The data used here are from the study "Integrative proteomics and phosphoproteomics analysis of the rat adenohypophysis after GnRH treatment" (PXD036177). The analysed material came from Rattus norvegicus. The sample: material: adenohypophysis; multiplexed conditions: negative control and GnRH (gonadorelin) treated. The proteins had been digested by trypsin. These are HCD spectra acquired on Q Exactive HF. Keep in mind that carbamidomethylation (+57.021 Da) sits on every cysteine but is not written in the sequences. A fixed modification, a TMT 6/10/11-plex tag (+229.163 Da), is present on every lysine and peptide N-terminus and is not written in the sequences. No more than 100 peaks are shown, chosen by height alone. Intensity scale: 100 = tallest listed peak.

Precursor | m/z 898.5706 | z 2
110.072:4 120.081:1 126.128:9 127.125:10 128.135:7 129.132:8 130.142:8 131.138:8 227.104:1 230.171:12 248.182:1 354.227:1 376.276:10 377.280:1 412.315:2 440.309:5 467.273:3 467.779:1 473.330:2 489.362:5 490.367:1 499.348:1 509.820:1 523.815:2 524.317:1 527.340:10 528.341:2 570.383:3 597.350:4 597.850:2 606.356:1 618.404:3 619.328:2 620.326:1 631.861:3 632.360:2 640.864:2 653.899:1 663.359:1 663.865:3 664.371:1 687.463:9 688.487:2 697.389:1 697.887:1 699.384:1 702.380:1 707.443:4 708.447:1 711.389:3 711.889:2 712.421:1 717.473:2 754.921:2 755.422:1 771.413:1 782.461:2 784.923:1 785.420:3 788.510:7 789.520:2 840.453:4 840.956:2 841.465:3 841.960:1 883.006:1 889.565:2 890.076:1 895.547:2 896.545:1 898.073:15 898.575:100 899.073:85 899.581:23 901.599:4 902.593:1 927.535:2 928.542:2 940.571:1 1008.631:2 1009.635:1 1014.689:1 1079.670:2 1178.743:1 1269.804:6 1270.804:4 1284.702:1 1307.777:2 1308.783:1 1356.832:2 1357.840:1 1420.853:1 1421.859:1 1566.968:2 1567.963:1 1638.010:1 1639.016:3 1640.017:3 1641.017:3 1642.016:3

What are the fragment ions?
376.276 → y1 +K
489.362 → y2 +I
618.404 → y3 +E
717.473 → y4 +V
788.510 → y5 +A
901.599 → y6 +I
1269.804 → y10
1356.832 → y11 +S
440.309 → b2 +PL
527.340 → b3 +S
782.461 → b6 +PSA
895.547 → b7 +L
1008.631 → b8 +I
1079.670 → b9 +A
1178.743 → b10 +V
1307.777 → b11 +E
1420.853 → b12 +I
412.315 → a2
499.348 → a3
889.565 → precursor-H2O²⁺
898.575 → precursor²⁺
230.171 → cleaved tag
126.128 → reporter ion
127.125 → reporter ion
128.135 → reporter ion
129.132 → reporter ion
130.142 → reporter ion
131.138 → reporter ion
377.280 → y1 M+1
490.367 → y2 M+1
528.341 → b3 M+1
789.520 → y5 M+1
896.545 → b7 M+1
899.073 → precursor²⁺ M+1
899.581 → precursor²⁺ M+2
1009.635 → b8 M+1
1270.804 → y10 M+1
1308.783 → b11 M+1
1357.840 → y11 M+1
1421.859 → b12 M+1

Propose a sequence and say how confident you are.
PLSPSALIAVEIK (prob. 99%)

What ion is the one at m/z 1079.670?
m/z 1079.670 is identified as b9, representing the first 9 residues (PLSPSALIA), charge 1+.

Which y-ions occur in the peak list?
y1, y2, y3, y4, y5, y6, y10 and y11.